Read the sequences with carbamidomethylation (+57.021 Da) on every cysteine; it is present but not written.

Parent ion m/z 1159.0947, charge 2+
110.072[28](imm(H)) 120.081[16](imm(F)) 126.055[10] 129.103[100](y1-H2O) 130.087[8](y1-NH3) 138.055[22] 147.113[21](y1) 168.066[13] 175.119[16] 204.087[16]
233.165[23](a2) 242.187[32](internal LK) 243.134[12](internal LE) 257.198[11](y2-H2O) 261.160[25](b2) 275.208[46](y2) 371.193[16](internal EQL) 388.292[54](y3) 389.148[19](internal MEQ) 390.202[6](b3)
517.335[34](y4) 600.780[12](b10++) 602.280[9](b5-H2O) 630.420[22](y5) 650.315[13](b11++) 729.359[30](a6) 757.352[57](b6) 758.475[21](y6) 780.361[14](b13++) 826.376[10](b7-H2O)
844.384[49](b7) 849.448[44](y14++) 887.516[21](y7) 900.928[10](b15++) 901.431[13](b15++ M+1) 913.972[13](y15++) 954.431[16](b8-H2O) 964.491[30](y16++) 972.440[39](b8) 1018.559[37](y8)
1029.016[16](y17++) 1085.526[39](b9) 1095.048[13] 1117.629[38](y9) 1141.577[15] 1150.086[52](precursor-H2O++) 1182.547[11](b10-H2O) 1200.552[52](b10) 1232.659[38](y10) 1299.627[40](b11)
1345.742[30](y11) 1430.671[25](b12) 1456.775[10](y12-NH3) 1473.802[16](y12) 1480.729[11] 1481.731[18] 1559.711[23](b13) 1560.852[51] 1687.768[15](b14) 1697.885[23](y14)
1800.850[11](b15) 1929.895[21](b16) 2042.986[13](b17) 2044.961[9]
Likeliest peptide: LFETEHSQLDVMEQLELKK
Conf.: very high
Close rivals: none found
Elemental formula: C102H165N25O34S
Calculated mass: 2316.1671 Da
Intensity explained: 88%
Protein: Negative elongation factor C/D (NELFCD, Q8IXH7)
Species: Homo sapiens
Order taken from the database: L1-F2

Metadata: The sample derives from Homo sapiens. The sample: material: kidney tissue; method: LC-MS/MS, Q Exactive HF. Digestion enzyme: trypsin. For these spectra the fragmentation method was HCD.